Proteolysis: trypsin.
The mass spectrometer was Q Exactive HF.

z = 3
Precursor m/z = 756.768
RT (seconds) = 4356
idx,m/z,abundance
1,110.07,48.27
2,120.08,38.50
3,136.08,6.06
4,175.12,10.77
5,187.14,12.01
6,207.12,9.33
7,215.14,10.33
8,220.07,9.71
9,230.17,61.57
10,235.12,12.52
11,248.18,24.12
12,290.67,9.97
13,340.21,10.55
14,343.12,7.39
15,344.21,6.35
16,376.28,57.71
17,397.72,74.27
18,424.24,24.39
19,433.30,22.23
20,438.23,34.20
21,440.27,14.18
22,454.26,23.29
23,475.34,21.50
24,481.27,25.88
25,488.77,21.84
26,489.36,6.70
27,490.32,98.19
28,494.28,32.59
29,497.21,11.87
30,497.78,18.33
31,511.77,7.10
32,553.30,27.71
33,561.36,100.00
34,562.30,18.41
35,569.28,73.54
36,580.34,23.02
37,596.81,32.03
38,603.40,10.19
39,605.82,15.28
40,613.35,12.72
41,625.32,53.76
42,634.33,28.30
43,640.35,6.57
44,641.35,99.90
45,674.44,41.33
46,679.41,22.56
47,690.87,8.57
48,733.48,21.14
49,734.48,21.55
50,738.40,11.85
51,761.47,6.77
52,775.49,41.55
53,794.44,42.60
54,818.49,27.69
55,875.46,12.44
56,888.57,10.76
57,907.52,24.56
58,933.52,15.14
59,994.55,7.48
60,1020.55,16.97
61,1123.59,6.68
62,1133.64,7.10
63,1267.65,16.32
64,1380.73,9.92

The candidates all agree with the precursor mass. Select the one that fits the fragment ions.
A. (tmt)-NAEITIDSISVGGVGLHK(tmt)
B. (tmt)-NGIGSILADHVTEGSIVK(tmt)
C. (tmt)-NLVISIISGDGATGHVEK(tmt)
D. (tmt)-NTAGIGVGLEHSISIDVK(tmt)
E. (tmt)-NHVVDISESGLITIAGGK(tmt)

(tmt)-NHVVDISESGLITIAGGK(tmt), choice E. Count the b and y ions that match: 2 for A, 3 for B, 2 for C, 3 for D and 26 for E.

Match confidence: 0.99
Annotated peaks: 376.28 [y1], 433.30 [y2], 490.32 [y3], 561.36 [y4], 674.44 [y5], 775.49 [y6], 888.57 [y7], 344.21 [b1], 481.27 [b2], 580.34 [b3], 290.67 [b3++], 679.41 [b4], 340.21 [b4++], 794.44 [b5], 397.72 [b5++], 907.52 [b6], 454.26 [b6++], 994.55 [b7], 497.78 [b7++], 1123.59 [b8], 562.30 [b8++], 605.82 [b9++], 1267.65 [b10], 634.33 [b10++], 1380.73 [b11], 690.87 [b11++], 488.77 [b7-H2O++], 553.30 [b8-H2O++], 596.81 [b9-H2O++], 625.32 [b10-H2O++], 738.40 [b12-H2O++], 187.14 [internal-IT-CO], 215.14 [internal-IT], 110.07 [H immonium], 230.17 [intact tag]